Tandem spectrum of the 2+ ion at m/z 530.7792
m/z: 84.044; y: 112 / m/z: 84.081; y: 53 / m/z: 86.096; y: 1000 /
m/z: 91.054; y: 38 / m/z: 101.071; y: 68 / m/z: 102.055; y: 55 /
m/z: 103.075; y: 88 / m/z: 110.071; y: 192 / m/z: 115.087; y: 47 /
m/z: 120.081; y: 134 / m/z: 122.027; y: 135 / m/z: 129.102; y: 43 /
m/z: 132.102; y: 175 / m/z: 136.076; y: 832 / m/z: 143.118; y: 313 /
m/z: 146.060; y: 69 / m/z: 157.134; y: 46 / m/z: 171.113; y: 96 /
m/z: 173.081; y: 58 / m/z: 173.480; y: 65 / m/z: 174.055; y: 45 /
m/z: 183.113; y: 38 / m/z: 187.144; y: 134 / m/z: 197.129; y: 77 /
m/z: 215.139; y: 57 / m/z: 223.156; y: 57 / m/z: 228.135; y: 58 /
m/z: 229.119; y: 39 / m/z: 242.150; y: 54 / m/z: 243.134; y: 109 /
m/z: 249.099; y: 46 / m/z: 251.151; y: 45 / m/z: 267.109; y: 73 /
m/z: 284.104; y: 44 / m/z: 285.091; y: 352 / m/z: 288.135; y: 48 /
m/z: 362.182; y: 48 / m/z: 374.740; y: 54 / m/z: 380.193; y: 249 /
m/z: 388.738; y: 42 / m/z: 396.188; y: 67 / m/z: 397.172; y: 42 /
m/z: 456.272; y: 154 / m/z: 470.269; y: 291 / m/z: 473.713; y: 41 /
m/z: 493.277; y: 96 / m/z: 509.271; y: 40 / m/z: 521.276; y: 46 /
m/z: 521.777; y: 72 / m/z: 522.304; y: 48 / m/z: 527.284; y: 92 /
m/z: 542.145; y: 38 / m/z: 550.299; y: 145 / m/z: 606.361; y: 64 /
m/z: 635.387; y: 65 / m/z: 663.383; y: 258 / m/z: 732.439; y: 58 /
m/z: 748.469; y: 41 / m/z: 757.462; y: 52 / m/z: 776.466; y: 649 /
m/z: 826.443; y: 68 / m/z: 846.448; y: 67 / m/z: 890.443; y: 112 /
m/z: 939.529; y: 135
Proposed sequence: GLLEHILYC - firm
Precursor error: +1.5 ppm
Protein match: Short transient receptor potential channel 4-associated protein (TRPC4AP, Q8TEL6)
Organism: Homo sapiens
Precursor neutral mass: 1059.544 Da
Fragment assignments: 86.096 [immonium L/I], 136.076 [immonium Y], 776.466 [b7], 285.091 [y2], 143.118 [a2], 470.269 [b8^2], 663.383 [b6], 380.193 [int LEH], 110.071 [immonium H], 550.299 [b5], 122.027 [y1], 939.529 [b8], 84.044 [immonium E-H2O], 890.443 [y7], 243.134 [int LE], 171.113 [b2], 493.277 [int LLEH], 267.109 [int EH], 521.777 [precursor-H2O^2], 635.387 [a6], 223.156 [int HI-CO], 215.139 [int LE-CO], 102.055 [immonium E], 362.182 [int LEH-H2O], 522.304 [a5], 249.099 [int EH-H2O], 251.151 [int HI], 388.738 [b7^2], 748.469 [a7]

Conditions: The material is from Homo sapiens. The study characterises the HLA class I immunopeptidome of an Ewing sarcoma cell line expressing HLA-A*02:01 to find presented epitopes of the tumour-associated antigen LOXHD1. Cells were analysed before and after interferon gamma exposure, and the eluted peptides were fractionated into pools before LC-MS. Sample conditions: run type: fraction series; strain: SK-N-MC expressing HLA-A*02:01; material: cells; health: Ewing sarcoma; treatment: interferon gamma; dose: 100 IU/mL; time: 24 h; extract: HLA class I peptides (bb7.2 immunoprecipitation); fraction: 1. Take into account that no protease digestion was applied to these peptides. Spectra were recorded on Orbitrap Fusion using HCD fragmentation.